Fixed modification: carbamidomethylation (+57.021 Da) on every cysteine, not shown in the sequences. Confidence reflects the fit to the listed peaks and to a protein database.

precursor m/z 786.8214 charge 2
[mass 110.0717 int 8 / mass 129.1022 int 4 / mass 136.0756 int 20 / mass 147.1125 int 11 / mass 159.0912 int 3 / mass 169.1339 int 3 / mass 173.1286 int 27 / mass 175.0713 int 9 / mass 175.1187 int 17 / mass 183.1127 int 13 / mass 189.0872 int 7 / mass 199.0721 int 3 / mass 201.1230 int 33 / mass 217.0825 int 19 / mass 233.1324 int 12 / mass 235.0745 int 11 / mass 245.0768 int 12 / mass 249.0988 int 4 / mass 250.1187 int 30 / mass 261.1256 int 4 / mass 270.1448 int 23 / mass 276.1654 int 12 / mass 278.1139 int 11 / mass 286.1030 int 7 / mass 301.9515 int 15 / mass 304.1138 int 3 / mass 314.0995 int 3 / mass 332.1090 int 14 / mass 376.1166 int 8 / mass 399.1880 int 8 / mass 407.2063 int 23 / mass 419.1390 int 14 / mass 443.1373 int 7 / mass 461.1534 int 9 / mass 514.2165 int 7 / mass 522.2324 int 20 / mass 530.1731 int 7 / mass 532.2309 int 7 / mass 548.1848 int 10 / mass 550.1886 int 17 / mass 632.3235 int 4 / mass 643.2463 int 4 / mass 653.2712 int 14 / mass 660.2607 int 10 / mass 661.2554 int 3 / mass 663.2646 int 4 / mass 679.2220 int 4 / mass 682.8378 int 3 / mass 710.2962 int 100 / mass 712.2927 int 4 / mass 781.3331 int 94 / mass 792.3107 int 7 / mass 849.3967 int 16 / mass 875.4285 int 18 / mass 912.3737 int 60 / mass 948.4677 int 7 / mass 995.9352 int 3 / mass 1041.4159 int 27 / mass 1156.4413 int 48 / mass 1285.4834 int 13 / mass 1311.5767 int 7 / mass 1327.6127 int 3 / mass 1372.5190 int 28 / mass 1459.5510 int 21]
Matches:
#1 ISSEDEMAGMDMTR: firm, 99%
Formula: C60H101N17O26S3
Mass error: +1.1 ppm
Share of listed intensity explained: 72%
Bond coverage: 13 of 13
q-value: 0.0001
Organism: Arabidopsis thaliana
Order not shown by the fragments: none
Peak labels: 175.1187 = y1; 276.1654 = y2; 407.2063 = y3; 522.2324 = y4; 653.2712 = y5; 710.2962 = y6; 781.3331 = y7; 912.3737 = y8; 1041.4159 = y9; 1156.4413 = y10; 1285.4834 = y11; 643.2463 = y11²⁺; 1372.5190 = y12; 1459.5510 = y13; 201.1230 = b2; 792.3107 = b7; 183.1127 = b2-H2O; 270.1448 = b3-H2O; 399.1880 = b4-H2O; 514.2165 = b5-H2O; 173.1286 = a2; 175.0713 = internal SS; 189.0872 = internal SE-CO; 199.0721 = internal SE-H2O; 217.0825 = internal SE; 245.0768 = internal ED; 286.1030 = internal SSE-H2O; 304.1138 = internal SSE; 314.0995 = internal SED-H2O; 332.1090 = internal SED; 376.1166 = internal DEM; 419.1390 = internal SSED; 461.1534 = internal SEDE

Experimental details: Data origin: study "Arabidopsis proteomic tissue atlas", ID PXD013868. Taxon: Arabidopsis thaliana. Conditions of this sample: strain: Columbia-0; genotype: wild type. Digest: trypsin. The fragmentation method was HCD, and the measurements were made on Q Exactive HF.